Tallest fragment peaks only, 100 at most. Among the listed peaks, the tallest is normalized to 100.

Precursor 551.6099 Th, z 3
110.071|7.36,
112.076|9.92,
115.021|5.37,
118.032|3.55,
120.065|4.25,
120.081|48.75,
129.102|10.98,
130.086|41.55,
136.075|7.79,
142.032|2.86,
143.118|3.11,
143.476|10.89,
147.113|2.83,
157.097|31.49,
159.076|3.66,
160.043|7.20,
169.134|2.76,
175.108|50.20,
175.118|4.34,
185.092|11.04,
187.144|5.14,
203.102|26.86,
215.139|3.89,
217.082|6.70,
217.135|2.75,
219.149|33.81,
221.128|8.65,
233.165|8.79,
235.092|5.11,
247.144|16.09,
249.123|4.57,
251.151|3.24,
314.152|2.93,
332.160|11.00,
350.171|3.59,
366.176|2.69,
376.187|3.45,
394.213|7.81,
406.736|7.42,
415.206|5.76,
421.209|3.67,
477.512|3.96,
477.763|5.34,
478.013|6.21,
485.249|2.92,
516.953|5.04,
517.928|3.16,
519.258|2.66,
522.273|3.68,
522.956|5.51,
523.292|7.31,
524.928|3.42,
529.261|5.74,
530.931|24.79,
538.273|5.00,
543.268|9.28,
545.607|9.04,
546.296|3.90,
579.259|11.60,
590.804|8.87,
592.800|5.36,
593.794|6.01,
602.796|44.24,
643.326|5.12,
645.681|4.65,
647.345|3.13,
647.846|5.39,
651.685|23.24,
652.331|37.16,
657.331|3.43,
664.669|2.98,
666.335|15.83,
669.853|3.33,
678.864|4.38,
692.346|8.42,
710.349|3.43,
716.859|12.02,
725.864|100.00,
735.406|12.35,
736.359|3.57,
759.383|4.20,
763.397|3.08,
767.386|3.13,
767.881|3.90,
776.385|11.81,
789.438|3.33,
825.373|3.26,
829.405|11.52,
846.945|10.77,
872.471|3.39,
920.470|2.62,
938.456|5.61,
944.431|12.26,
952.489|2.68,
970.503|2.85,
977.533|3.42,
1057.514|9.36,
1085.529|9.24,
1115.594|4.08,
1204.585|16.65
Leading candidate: TTFVFLDHLKDTDT
Conf.: very strong
Next best: none
Modified residues: none; Molecular formula: C75H113N17O25; Theoretical neutral mass: 1651.8094 Da; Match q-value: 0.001; Protein match: Chromosome condensation protein dpy-27 (dpy-27, P48996); Taxon: Caenorhabditis elegans; Precursor neutral mass: 1651.808 Da; Residues whose order the peaks leave open: K10-T12
Interpreted peaks: y12^2+ at 725.864, a2 at 175.108, Imm-F at 120.081, y10^2+ at 602.796, y11^2+ at 652.331, int(FV-28) at 219.149, b2 at 203.102, y10 at 1204.585, int(FV) at 247.144, y8 at 944.431, y12-18^2+ at 716.859, y13^2+ at 776.385, y5 at 579.259, y7 at 829.405, b2-18 at 185.092, b3-18 at 332.160, y9 at 1057.514, precursor-18^3+ at 545.607, int(TF-28) at 221.128, y6 at 692.346, int(FVF) at 394.213, Imm-H at 110.071, y2-18 at 217.082, y10-18^2+ at 593.794, y7^2+ at 415.206, y9^2+ at 529.261, y11-18^2+ at 643.326, y2 at 235.092, int(TF) at 249.123, y1 at 120.065, y13-17^2+ at 767.881, b3 at 350.171, int(FLD) at 376.187, int(HL) at 251.151, y13^3+ at 517.928, b13^2+ at 767.386, int(LDH) at 366.176

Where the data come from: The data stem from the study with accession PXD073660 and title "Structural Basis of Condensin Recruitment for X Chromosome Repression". Sample species: Caenorhabditis elegans. The proteins underwent trypsin digestion. Spectra were acquired on Orbitrap Ascend.